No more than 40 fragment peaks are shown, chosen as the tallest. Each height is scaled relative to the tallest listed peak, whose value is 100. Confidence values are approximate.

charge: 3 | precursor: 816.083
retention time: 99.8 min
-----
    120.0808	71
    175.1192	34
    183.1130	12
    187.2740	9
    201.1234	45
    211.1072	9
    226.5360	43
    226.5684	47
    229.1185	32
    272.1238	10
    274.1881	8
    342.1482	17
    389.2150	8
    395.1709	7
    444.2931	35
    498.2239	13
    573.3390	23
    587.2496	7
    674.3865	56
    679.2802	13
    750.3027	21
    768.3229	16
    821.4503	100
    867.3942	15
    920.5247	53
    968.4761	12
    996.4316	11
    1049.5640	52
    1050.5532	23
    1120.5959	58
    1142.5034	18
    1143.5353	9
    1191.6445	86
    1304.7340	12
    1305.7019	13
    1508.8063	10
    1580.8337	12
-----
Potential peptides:
#1 EVMSSYAVAGFIAAEVFTEGLVR - confident
Bond coverage: 15 of 22; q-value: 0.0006; Species: Fervidobacterium changbaicum; Observed mass: 2445.227 Da; Order not fixed by the main ion series: E1-V2, M3-A7, G10-F11, G20-L21
Peak annotations:
175.1192	y1
274.1881	y2
444.2931	y4
573.3390	y5
674.3865	y6
821.4503	y7
920.5247	y8
1049.5640	y9
1120.5959	y10
1191.6445	y11
1304.7340	y12
1508.8063	y14
229.1185	b2
768.3229	b7
867.3942	b8
1142.5034	b11
211.1072	b2-H2O
342.1482	b3-H2O
679.2802	b6-H2O
750.3027	b7-H2O
201.1234	a2
272.1238	int(AAE)
120.0808	immonium F

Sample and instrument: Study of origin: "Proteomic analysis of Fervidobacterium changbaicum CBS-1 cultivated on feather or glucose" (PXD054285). Sampled organism(s): Fervidobacterium changbaicum. Sample details: strain: CBS-1; genome: CP026721. Proteolysis was carried out with trypsin. Acquired on Orbitrap Exploris 480.